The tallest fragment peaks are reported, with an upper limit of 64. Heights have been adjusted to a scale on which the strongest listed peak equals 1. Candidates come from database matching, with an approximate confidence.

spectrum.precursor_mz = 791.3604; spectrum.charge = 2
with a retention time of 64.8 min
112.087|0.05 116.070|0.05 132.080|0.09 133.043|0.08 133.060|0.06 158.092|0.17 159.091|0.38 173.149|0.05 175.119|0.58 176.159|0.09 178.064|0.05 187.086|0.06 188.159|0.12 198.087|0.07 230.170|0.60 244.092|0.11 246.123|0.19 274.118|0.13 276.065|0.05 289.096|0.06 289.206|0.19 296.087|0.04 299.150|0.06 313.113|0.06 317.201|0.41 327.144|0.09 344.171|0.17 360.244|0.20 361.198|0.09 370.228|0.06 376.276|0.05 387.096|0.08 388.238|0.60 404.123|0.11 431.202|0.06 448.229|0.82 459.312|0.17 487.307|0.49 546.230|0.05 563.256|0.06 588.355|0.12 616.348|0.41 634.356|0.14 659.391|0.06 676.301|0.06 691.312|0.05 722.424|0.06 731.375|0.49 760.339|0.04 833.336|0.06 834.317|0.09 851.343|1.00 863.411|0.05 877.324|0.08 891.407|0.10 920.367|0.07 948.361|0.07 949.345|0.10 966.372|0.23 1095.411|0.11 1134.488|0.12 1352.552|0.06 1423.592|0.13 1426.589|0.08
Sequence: (tmt)-SAVEN(deam)C(cam)QDSWR 99%
Modifications: a TMT 6/10/11-plex tag on the N-terminus, deamidation on N5 and carbamidomethylation on C6 | Calculated mass: 1580.7092 Da | Precursor mass error: -1.9 ppm | Explained intensity: 83% | Residues whose order the peaks leave open: none
Annotated peaks:
y6: 851.343
y3: 448.229
whole tag: 230.170
b2: 388.238
y1: 175.119
b5: 731.375
b3: 487.307
b1: 317.201
b4: 616.348
immonium W: 159.091
y7: 966.372
a2: 360.244
int. SW-CO: 246.123
a1: 289.206
a3: 459.312
y1-NH3: 158.092
y2-NH3: 344.171
int. SW: 274.118
b8: 1134.488
a4: 588.355
int. N(deam)C(cam)Q: 404.123
y8: 1095.411
int. QD: 244.092
y7-NH3: 949.345
b6: 891.407
y2: 361.198
y6-NH3: 834.317
immonium C(cam): 133.043
y7-H2O: 948.361
y3-NH3: 431.202
int. C(cam)Q: 289.096
y6-H2O: 833.336
y4: 563.256
b2-H2O: 370.228
y4-NH3: 546.230
int. N(deam)C(cam): 276.065
a6: 863.411
immonium R-NH3: 112.087
y5: 691.312

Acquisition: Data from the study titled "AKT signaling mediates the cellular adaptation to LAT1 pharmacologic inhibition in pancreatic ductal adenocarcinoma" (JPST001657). Sample species: Homo sapiens. Conditions of this sample: strain: MIA PaCa-2; material: cells. Proteolysis: trypsin. Data were collected on Q Exactive.